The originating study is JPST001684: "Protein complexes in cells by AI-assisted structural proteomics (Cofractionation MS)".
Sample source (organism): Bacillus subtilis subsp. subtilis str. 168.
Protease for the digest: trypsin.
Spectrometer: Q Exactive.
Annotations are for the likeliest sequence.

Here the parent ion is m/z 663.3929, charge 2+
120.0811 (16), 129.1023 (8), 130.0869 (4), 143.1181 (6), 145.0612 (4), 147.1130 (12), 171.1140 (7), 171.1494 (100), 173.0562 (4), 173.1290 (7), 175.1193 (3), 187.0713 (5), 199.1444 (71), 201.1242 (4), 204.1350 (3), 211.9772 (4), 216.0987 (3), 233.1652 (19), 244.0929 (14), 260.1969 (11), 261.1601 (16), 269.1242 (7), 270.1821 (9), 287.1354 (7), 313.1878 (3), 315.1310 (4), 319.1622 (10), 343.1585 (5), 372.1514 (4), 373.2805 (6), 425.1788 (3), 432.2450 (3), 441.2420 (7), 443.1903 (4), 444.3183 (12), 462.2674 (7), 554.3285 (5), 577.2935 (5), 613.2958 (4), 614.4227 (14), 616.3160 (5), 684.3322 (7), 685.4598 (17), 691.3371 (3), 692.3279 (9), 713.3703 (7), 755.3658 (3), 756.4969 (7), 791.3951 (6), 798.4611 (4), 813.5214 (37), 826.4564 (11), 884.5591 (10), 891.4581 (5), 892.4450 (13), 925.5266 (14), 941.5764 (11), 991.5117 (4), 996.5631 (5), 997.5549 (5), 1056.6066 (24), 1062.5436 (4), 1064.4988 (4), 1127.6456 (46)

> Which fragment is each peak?
147.1130 → y1
260.1969 → y2
373.2805 → y3
444.3183 → y4
614.4227 → y6
685.4598 → y7
756.4969 → y8
813.5214 → y9
884.5591 → y10
941.5764 → y11
1056.6066 → y12
1127.6456 → y13
199.1444 → b2
270.1821 → b3
129.1023 → y1-H2O
130.0869 → y1-NH3
171.1494 → a2
143.1181 → internal VA-CO
145.0612 → internal N[+0.9840]G-CO
171.1140 → internal VA
173.0562 → internal N[+0.9840]G
187.0713 → internal AN[+0.9840]
244.0929 → internal AN[+0.9840]G
313.1878 → internal AAGI
315.1310 → internal AN[+0.9840]GA
343.1585 → internal VAN[+0.9840]G

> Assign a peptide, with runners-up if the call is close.
  VVAN[+0.9840]GAGAAGIAIIK: very strong

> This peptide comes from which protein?
Bifunctional malic/malolactic enzyme (ytsJ, O34962), residues 187 to 201.